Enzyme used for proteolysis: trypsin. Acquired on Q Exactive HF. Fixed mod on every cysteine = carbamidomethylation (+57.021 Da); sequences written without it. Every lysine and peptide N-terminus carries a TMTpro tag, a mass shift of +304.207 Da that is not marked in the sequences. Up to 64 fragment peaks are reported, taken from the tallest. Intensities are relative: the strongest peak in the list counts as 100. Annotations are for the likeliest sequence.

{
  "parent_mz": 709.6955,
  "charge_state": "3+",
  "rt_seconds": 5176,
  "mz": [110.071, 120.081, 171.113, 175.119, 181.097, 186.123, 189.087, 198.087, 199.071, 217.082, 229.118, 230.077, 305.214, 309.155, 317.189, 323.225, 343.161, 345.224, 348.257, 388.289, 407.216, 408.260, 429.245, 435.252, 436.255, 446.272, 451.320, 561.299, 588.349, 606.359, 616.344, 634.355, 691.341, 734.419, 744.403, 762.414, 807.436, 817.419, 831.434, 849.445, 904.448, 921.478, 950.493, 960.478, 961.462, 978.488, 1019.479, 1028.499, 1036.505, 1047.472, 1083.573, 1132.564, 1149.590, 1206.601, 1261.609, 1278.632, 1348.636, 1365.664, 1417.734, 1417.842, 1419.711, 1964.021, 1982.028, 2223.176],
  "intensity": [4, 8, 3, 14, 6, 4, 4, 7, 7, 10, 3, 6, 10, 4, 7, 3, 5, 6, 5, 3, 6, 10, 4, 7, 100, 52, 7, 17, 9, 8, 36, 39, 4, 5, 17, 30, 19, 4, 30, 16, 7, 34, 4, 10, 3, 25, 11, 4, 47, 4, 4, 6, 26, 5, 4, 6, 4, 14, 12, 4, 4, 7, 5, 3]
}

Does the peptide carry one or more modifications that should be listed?
No modification to report.

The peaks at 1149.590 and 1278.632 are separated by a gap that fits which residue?
Between the peaks lies a gap of 129.042, matching glutamate (E), for which the residue mass is 129.043.

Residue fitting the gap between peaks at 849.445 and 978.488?
Gap of 129.043 observed, consistent with residue mass 129.043 for glutamate (E).

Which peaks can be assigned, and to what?
175.119 → y1
345.224 → y3
446.272 → y4
561.299 → y5
807.436 → y7
921.478 → y8
1036.505 → y9
1149.590 → y10
1278.632 → y11
1365.664 → y12
436.255 → b1
634.355 → b3
762.414 → b4
849.445 → b5
978.488 → b6
1206.601 → b8
1419.711 → b10
429.245 → y4-NH3
691.341 → y6-NH3
904.448 → y8-NH3
1019.479 → y9-NH3
1132.564 → y10-NH3
1261.609 → y11-NH3
1348.636 → y12-NH3
616.344 → b3-H2O
744.403 → b4-H2O
831.434 → b5-H2O
960.478 → b6-H2O
961.462 → b6-NH3
408.260 → a1
606.359 → a3
734.419 → a4
950.493 → a6
171.113 → internal GL
189.087 → internal SE-CO
199.071 → internal SE-H2O
217.082 → internal SE
229.118 → internal LD
230.077 → internal DN
343.161 → internal LDN
120.081 → F immonium
305.214 → intact tag

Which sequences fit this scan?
{"MPTQSELDNVFDTGLR": "99%"}

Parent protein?
Autophagy-related protein 101 (Atg101, Q6AY69), residues 168 to 183.